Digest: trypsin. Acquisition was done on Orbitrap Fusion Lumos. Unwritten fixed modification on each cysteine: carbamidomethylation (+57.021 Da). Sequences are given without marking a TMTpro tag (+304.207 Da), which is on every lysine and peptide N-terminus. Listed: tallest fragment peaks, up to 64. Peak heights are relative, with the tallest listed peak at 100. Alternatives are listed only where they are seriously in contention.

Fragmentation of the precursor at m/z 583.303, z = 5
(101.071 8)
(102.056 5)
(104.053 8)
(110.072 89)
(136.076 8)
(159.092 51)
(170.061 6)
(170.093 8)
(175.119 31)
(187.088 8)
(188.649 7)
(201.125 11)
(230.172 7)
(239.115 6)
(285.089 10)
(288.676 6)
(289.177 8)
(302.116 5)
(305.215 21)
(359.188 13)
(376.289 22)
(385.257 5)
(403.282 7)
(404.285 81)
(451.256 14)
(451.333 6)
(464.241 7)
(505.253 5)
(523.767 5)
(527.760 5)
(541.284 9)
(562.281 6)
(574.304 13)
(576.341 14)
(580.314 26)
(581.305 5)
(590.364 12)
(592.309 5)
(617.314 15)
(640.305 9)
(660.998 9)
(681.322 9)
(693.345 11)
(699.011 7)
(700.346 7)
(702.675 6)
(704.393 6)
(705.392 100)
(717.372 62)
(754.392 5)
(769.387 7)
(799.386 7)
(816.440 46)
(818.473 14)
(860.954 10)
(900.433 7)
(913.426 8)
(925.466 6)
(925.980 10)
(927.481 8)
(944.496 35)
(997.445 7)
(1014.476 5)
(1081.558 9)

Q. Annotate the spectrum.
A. {"101.071": "Imm-Q", "102.056": "Imm-E", "104.053": "Imm-M", "110.072": "Imm-H", "136.076": "Imm-Y", "159.092": "Imm-W", "175.119": "y1", "239.115": "internal TH", "302.116": "internal WD", "305.215": "cleaved tag", "359.188": "y5²⁺", "376.289": "a1", "404.285": "b1", "464.241": "y7-NH3²⁺", "541.284": "y8²⁺", "574.304": "y14³⁺", "580.314": "y4", "590.364": "b2", "617.314": "y15³⁺", "660.998": "y16³⁺", "699.011": "y17³⁺", "700.346": "y5-NH3", "705.392": "b3", "717.372": "y5", "754.392": "y12²⁺", "816.440": "y6", "818.473": "b4", "860.954": "y14²⁺", "925.466": "y15²⁺", "927.481": "y7-NH3", "944.496": "y7", "1081.558": "y8"}

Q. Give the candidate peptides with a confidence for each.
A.
- VWDLNMEGRPVETHQVHEYLR | 0.99

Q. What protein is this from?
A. Serine/threonine-protein phosphatase 2A 55 kDa regulatory subunit B delta isoform (Ppp2r2d, Q925E7), residues 316 to 336.